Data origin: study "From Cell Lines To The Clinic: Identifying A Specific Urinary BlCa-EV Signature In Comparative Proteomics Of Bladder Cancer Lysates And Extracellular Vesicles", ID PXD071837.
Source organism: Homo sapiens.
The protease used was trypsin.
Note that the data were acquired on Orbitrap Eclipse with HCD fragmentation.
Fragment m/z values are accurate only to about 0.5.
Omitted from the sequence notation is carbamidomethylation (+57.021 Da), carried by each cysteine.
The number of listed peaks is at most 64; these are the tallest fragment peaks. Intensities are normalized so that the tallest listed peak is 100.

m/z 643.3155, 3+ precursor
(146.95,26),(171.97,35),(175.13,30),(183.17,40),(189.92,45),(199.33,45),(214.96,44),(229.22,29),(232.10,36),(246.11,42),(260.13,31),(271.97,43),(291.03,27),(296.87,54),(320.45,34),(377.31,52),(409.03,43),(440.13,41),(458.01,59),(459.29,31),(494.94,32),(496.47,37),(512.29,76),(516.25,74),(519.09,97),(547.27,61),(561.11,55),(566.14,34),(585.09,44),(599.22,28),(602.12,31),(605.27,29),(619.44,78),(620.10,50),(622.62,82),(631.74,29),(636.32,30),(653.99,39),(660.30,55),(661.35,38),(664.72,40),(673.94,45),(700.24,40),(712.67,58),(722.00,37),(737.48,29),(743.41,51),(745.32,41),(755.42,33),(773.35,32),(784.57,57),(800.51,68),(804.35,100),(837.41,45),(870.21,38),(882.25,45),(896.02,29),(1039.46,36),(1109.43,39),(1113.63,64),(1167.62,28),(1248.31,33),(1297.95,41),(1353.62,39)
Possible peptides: unidentified
Precursor neutral mass: 1926.925 Da